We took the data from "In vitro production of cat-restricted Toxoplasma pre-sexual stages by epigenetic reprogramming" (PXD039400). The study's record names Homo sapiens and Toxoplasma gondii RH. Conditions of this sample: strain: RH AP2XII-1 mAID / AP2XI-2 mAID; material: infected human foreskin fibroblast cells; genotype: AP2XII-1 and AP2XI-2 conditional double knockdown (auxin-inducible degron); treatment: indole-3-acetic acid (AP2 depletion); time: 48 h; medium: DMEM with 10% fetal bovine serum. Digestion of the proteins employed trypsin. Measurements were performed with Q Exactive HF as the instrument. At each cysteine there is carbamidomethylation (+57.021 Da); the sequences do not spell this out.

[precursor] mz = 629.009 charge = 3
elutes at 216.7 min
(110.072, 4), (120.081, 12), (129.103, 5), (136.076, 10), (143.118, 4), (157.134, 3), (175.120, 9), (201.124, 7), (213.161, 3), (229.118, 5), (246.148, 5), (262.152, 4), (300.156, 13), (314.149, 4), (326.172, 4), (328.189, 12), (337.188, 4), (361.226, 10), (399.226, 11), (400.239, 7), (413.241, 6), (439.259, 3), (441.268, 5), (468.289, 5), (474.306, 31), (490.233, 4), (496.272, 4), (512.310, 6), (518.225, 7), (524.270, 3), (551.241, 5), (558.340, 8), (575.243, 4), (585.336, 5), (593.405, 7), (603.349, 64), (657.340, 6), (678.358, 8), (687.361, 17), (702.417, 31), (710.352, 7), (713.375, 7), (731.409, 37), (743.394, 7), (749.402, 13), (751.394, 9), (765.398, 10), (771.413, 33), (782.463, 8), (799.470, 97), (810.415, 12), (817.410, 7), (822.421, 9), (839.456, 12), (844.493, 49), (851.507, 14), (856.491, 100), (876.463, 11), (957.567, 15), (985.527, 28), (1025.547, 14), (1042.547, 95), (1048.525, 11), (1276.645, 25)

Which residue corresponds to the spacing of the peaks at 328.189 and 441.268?
The spacing comes out at 113.079. That corresponds to leucine or isoleucine (L/I), residue mass 113.084.

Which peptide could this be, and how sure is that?
VLDLAPSFGEGPVEIVSR
Chance of being right: 99%

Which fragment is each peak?
imm. F 120.08 | y1 175.12 | internal LD-CO 201.12 | b2 213.16 | internal LD 229.12 | y2 262.15 | internal DLA 300.16 | internal PVE 326.17 | b3 328.19 | y7(2+) 400.24 | internal LDLA 413.24 | internal PVEI 439.26 | b4 441.27 | y4 474.31 | b5 512.31 | internal PSFGE 518.23 | y5-H2O 585.34 | y5 603.35 | y13-H2O(2+) 678.36 | y13(2+) 687.36 | y6 702.42 | y7 799.47 | y8 856.49 | y9 985.53

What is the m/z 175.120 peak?
The m/z 175.120 peak is y1, meaning the last residue (R), charge 1+.